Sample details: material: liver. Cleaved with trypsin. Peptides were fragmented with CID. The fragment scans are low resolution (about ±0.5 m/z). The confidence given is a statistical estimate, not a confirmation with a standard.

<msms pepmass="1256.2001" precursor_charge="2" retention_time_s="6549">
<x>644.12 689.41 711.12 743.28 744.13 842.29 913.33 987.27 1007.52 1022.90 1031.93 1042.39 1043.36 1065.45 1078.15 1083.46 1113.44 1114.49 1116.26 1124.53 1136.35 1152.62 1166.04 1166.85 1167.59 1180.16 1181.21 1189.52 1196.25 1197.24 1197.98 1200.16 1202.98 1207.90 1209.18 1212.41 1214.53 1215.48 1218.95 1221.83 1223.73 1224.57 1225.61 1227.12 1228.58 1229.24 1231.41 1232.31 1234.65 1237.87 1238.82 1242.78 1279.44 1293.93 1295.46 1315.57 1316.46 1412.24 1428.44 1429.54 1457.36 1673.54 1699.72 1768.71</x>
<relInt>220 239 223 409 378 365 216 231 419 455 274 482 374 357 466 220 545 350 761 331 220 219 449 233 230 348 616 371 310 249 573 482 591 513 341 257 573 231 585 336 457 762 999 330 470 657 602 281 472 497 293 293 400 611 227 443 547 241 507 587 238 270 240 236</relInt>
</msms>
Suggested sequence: TALLDAAGVASLLTTAEAVVTE[+57.0215]IPK
Match probability: 0.35
Annotation: 1214.53 -> y11 | 1113.44 -> y10 | 1428.44 -> y13 | 1042.39 -> y9 | 1315.57 -> y12 | 743.28 -> y6 | 1043.36 -> y9 13C | 842.29 -> y7 | 1114.49 -> y10 13C | 1699.72 -> y16 | 1768.71 -> b19 | 1215.48 -> y11 13C | 644.12 -> y5 | 1083.46 -> b12 | 913.33 -> y8